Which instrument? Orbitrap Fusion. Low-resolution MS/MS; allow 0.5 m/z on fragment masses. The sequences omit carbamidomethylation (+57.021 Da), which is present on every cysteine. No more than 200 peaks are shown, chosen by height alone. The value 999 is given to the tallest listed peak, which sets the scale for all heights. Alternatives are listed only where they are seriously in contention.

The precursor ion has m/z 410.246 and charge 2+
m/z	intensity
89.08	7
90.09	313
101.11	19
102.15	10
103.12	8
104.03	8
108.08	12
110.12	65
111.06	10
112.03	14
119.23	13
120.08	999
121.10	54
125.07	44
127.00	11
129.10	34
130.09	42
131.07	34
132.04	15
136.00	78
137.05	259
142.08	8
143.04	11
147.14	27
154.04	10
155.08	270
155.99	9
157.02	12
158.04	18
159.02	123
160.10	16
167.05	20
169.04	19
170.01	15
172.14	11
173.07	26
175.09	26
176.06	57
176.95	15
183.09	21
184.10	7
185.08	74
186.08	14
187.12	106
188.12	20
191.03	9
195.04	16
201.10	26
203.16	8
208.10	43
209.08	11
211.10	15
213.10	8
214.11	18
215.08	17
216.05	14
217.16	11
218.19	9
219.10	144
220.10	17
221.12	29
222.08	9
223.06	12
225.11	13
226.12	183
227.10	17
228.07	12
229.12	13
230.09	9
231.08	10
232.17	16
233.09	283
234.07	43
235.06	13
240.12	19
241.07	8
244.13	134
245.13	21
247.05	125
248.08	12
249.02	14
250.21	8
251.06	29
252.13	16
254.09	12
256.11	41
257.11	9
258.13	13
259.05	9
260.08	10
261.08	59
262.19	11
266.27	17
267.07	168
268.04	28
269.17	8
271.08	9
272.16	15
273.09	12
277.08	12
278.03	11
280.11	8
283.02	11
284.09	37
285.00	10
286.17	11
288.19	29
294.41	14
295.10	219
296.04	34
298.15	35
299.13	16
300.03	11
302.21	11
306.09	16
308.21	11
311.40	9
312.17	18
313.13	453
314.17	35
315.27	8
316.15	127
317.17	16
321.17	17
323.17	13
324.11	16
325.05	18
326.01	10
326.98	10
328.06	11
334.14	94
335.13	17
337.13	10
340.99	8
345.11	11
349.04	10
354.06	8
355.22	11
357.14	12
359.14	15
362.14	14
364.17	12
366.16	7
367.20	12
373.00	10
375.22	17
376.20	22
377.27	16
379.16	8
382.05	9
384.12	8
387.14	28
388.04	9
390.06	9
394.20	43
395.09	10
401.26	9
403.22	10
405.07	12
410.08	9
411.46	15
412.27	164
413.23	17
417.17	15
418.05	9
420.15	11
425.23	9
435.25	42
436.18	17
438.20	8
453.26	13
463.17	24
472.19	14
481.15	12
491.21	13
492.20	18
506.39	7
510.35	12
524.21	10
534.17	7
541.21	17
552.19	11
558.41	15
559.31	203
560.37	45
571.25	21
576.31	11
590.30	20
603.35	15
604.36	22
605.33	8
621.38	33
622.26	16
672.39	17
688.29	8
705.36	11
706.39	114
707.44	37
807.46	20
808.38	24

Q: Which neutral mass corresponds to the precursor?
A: With 1.00728 as the proton mass, (m/z − 1.00728) × 2 = 818.477 Da.

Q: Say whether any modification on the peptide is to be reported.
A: Reportable modification: yes; a heavy SILAC label on K7.

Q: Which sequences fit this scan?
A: IFFVSAK(+8.01)
Reliability: high

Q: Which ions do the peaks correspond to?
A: 120.08 = imm(F), 137.05 = y1-18, 155.08 = y1, 208.10 = y2-18, 226.12 = y2, 233.09 = a2, 244.13 = b2-17, 261.08 = b2, 295.10 = y3-18, 313.13 = y3, 394.20 = y4-18, 395.09 = y4-18 isotope, 412.27 = y4, 413.23 = y4 isotope, 559.31 = y5, 560.37 = y5 isotope, 706.39 = y6, 707.44 = y6 isotope

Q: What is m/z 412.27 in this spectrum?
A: At m/z 412.27 the ion is y4, which denotes the last 4 residues (VSAK), charge 1+.

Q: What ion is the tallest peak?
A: At m/z 120.08: imm(F), corresponding to the immonium ion of phenylalanine.

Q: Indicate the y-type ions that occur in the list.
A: y1, y2, y3, y4, y5 and y6.

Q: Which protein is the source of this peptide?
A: Mitofusin-1 (MFN1, Q8IWA4), residues 280 to 286 (other genes whose proteins hold it: 1).